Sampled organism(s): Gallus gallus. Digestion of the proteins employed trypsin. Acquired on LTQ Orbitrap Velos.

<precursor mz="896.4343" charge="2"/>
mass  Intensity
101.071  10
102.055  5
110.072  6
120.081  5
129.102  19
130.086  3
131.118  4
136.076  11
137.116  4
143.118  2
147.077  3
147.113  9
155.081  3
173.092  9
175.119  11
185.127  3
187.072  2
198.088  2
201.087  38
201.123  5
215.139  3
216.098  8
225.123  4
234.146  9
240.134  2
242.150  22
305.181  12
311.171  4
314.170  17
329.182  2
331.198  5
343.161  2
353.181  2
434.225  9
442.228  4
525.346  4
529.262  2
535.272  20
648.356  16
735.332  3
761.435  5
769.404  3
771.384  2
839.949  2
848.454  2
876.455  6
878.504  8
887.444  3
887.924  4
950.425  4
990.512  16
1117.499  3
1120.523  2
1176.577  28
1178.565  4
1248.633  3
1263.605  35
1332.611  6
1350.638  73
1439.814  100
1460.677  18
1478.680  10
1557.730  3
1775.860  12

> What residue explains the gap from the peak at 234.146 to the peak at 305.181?
The gap equals 71.035 and corresponds to alanine (A), which has a residue mass of 71.037.

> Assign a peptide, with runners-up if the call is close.
AEIQSSGENDILTEASK (prob. 99%)

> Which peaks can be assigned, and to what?
101.071 = Q immonium, 102.055 = E immonium, 129.102 = y1-H2O, 130.086 = y1-NH3, 147.113 = y1, 173.092 = a2, 187.072 = internal GE, 198.088 = internal QS-H2O, 201.087 = b2, 215.139 = internal LT, 216.098 = internal QS, 234.146 = y2, 242.150 = internal IQ, 305.181 = y3, 311.171 = internal IQS-H2O, 314.170 = b3, 329.182 = internal IQS, 343.161 = internal NDI, 434.225 = y4, 442.228 = b4, 529.262 = b5, 535.272 = y5, 648.356 = y6, 761.435 = y7, 887.924 = p-NH3^2+, 990.512 = y9, 1176.577 = y11, 1263.605 = y12, 1332.611 = y13-H2O, 1350.638 = y13, 1460.677 = y14-H2O, 1478.680 = y14